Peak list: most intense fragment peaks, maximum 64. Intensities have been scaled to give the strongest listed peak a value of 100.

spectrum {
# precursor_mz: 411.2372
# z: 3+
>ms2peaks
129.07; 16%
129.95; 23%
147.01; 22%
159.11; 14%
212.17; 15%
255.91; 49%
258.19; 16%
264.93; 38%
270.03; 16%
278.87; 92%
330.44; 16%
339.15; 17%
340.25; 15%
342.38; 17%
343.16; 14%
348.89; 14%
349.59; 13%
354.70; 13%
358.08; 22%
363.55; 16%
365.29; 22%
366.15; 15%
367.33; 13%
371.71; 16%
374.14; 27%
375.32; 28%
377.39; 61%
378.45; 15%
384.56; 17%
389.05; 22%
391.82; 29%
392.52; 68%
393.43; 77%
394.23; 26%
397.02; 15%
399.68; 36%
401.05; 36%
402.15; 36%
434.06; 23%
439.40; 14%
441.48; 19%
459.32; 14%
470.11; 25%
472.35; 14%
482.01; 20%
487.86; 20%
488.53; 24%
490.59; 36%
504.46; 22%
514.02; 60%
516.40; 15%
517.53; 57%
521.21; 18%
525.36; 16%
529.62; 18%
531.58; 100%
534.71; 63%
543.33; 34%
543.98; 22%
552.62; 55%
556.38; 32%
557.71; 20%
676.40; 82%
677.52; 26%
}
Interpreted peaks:
m/z 147.01: y1 +K
m/z 377.39: y3 +TE
m/z 676.40: y5 +WL
m/z 342.38: b2 +[+57.0215]-RK
m/z 441.48: b3 +V
m/z 556.38: b4 +D
m/z 278.87: b4^2
m/z 371.71: b5^2 +W
m/z 543.33: b8^2 +LTE
m/z 159.11: immonium W
m/z 378.45: y3 13C
m/z 677.52: y5 13C
What it could be:
1. [+57.0215]-RKVDWLTEK [uncertain, 60%]
2. RKVD[+57.0215]WLTEK [outside chance, 5%]
The site of the modification is ambiguous.
Precursor neutral mass: 1230.690 Da

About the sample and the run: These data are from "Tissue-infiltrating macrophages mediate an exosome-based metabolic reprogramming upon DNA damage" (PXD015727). The sample is from Mus musculus. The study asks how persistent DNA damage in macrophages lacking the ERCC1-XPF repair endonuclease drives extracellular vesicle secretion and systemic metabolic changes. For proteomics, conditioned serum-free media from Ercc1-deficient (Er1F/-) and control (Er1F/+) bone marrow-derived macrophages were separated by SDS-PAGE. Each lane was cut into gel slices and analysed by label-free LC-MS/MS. Proteolysis: trypsin. MS instrument: LTQ Orbitrap. Expect fragment mass errors of up to 0.5 m/z.